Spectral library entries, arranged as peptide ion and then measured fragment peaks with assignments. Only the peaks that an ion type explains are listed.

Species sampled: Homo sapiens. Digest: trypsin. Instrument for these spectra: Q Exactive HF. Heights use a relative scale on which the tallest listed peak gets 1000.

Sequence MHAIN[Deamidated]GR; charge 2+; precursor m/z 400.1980
(86.097, 84) [L/I immonium]
(104.053, 251) [M immonium]
(110.072, 333) [H immonium]
(112.087, 42) [R-NH3 immonium]
(175.119, 89) [y1]
(209.104, 149) [int. HA]
(232.141, 833) [y2]
(241.112, 270) [a2]
(269.107, 1000) [b2]
(330.141, 45) [y3-NH3]
(334.678, 573) [y6++]
(340.144, 251) [b3]
(347.166, 432) [y3]
(460.254, 273) [y4]
(531.289, 756) [y5]
Chance of being right: 99%

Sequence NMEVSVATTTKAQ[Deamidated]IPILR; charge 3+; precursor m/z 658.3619
(159.113, 1000) [int. VS-CO]
(175.119, 328) [y1]
(187.108, 352) [int. VS]
(218.096, 581) [a2]
(229.064, 82) [b2-NH3]
(246.090, 581) [b2]
(375.133, 432) [b3]
(498.337, 427) [y4]
(611.424, 251) [y5]
(740.463, 154) [y6]
(750.452, 499) [y14++]
(799.973, 347) [y15++]
(811.509, 546) [y7]
(855.489, 110) [y16-H2O++]
(864.490, 394) [y16++]
(1040.641, 139) [y9]
(1141.695, 236) [y10]
(1242.743, 269) [y11]
(1313.759, 250) [y12]
Chance of being right: 99%

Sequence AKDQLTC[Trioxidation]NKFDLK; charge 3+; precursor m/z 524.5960
(120.081, 73) [F immonium]
(129.102, 1000) [y1-H2O]
(130.086, 183) [y1-NH3]
(147.113, 379) [y1]
(200.139, 149) [b2]
(242.185, 71) [y2-H2O]
(244.092, 229) [int. DQ]
(260.197, 702) [y2]
(297.157, 24) [b3-H2O]
(315.167, 79) [b3]
(325.697, 72) [y5++]
(357.176, 90) [int. DQL]
(375.224, 192) [y3]
(382.717, 53) [y6++]
(391.195, 71) [int. KFD]
(394.139, 69) [int. C[Trioxidation]NK]
(426.197, 67) [b4-NH3]
(443.225, 74) [b4]
(458.218, 62) [y7++]
(485.269, 30) [int. KDQL]
(508.740, 48) [y8++]
(522.292, 353) [y4]
(528.315, 56) [a5]
(539.283, 62) [b5-NH3]
(556.309, 81) [b5]
(639.343, 68) [b6-H2O]
(640.328, 32) [b6-NH3]
(650.385, 69) [y5]
(657.359, 67) [b6]
(747.409, 24) [y6-NH3]
(764.429, 29) [y6]
(915.422, 140) [y7]
(1016.473, 86) [y8]
Chance of being right: 90%